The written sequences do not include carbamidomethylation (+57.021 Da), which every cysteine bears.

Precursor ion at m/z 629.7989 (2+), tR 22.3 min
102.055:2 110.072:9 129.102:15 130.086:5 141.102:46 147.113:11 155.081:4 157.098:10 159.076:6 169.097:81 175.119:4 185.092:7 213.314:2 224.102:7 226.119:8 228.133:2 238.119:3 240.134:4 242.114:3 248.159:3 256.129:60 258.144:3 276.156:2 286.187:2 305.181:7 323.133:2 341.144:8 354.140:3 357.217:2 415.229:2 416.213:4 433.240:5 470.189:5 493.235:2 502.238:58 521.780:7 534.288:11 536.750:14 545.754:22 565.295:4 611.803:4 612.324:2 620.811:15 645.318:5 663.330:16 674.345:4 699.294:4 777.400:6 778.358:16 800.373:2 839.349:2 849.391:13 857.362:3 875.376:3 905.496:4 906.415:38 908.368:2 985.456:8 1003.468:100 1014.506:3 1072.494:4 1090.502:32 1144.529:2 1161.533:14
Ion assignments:
ion	m/z
imm. E	102.055
y1-H2O	129.102
y1-NH3	130.086
a2	141.102
y1	147.113
int. PG	155.081
int. SP-CO	157.098
int. AS	159.076
b2	169.097
int. SP	185.092
int. SPG-H2O	224.102
int. PGA	226.119
a3	228.133
b3-H2O	238.119
int. SPG	242.114
y2	248.159
b3	256.129
y3	305.181
int. PGAD	341.144
y4-H2O	415.229
y4-NH3	416.213
y4	433.240
int. PGADE	470.189
y10-H2O^2	493.235
y10^2	502.238
y5	534.288
y11-H2O^2	536.750
y11^2	545.754
y6-H2O	645.318
y6	663.330
y7	778.358
y8	849.391
y9	906.415
y10-H2O	985.456
y10	1003.468
y11-H2O	1072.494
y11	1090.502
y12	1161.533
First choice: PASPGADETQGTK, firm, 99%
Chemical formula: C51H83N15O22
Calculated monoisotopic mass: 1257.5837 Da
Mass error: -0.4 ppm
Intensity explained: 87%
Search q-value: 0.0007
Measured neutral mass: 1257.583 Da
Order taken from the database: none

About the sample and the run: Biological source: Mus musculus. Experimental condition: genotype: wild type; material: kidney; extract: integral membrane fraction (carbonate-extracted); time: adult. Protein cleavage by trypsin.